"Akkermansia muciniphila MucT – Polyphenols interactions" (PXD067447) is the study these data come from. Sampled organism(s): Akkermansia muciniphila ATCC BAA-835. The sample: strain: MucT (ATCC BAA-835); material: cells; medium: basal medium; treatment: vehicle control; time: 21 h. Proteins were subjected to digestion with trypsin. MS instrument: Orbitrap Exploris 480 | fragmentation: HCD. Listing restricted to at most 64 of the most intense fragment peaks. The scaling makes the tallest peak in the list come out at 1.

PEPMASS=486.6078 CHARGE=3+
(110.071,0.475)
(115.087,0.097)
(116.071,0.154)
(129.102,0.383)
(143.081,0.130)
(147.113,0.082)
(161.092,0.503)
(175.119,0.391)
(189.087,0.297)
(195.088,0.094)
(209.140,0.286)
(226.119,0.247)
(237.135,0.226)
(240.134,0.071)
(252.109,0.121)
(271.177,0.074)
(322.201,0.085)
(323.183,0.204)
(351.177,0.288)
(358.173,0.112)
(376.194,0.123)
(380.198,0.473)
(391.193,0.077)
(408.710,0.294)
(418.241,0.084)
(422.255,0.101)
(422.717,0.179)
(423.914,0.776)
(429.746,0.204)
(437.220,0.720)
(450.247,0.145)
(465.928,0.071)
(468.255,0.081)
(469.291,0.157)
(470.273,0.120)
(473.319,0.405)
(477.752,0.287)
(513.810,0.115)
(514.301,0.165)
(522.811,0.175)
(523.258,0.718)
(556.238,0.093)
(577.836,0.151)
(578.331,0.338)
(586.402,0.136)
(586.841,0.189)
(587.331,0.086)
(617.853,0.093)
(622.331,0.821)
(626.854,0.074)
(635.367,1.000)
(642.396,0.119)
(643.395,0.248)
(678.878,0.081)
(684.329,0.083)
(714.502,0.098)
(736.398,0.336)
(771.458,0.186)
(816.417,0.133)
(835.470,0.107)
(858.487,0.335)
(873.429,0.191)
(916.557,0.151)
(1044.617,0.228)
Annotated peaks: 161.092 -> a2 | 175.119 -> y1 | 189.087 -> b2 | 271.177 -> y2-NH3 | 423.914 -> y11^3+ | 473.319 -> y4 | 513.810 -> y9-H2O^2+ | 514.301 -> y9-NH3^2+ | 522.811 -> y9^2+ | 556.238 -> int PQQSD | 577.836 -> y10-H2O^2+ | 578.331 -> y10-NH3^2+ | 586.402 -> y5 | 586.841 -> y10^2+ | 626.854 -> y11-NH3^2+ | 635.367 -> y11^2+ | 678.878 -> y12^2+ | 684.329 -> int PQQSDK | 714.502 -> y6 | 916.557 -> y8 | 1044.617 -> y9
Proposed peptide: TSPQQSDKIGKLR
Posterior probability: 99%
Mods: none | Mass error: +1.2 ppm | Backbone bonds with an ion: 9 of 12 | Source protein: site-specific DNA-methyltransferase (cytosine-N(4)-specific) (Amuc_0325, B2UMV9) | Residues: 410-422 | Protein's organism: Akkermansia muciniphila | Precursor neutral mass: 1456.802 Da